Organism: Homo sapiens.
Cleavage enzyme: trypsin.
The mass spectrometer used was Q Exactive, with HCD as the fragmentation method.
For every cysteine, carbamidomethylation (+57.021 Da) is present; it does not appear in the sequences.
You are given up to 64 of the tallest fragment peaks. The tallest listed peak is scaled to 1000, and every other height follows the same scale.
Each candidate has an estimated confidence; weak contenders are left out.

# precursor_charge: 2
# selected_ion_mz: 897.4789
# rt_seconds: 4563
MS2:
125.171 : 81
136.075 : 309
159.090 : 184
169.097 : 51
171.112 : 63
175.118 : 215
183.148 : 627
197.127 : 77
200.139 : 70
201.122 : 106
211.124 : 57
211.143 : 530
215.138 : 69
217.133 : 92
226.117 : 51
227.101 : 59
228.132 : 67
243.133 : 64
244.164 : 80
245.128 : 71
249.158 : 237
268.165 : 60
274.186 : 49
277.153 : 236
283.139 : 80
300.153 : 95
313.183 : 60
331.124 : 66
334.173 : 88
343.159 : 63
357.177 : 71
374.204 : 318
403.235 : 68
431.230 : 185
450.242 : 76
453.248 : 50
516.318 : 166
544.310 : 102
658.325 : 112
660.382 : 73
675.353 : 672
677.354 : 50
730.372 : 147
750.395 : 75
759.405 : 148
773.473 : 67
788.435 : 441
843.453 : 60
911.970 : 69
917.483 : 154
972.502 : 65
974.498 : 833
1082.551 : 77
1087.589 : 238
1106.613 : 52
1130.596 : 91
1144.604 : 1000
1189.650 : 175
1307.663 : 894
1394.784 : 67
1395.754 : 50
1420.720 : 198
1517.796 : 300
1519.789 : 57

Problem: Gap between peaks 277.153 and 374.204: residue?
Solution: It works out to 97.051, which fits proline (P) (residue mass 97.053).

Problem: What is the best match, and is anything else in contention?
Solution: LYPLYGLGELPQGFAR - 0.99

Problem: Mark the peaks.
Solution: {"imm Y": 136.075, "GL internal": 171.112, "y1": 175.118, "PL-CO internal": 183.148, "PL internal": 211.143, "EL-CO internal": 215.138, "PQ internal": 226.117, "GLG internal": 228.132, "EL internal": 243.133, "a2": 249.158, "b2": 277.153, "PQG internal": 283.139, "LGE internal": 300.153, "LYG internal": 334.173, "GLGE internal": 357.177, "b3": 374.204, "y4": 450.242, "PLYGL internal": 544.310, "y6-NH3": 658.325, "y6": 675.353, "y14-H2O++": 750.395, "y14++": 759.405, "y7": 788.435, "y8": 917.483, "y9": 974.498, "y10": 1087.589, "y11": 1144.604, "y12": 1307.663, "y14": 1517.796}

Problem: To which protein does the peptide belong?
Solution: Rab GDP dissociation inhibitor alpha (GDI1, P31150), residues 225 to 240 (not unique: other genes encoding it, 1).

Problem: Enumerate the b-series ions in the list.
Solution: b2 and b3.

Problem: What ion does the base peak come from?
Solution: m/z 1144.604 is labelled y11, which refers to the last 11 residues (GLGELPQGFAR), charge 1+.

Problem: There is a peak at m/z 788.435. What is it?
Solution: The signal at m/z 788.435 is annotated y7: the last 7 residues (LPQGFAR), charge 1+.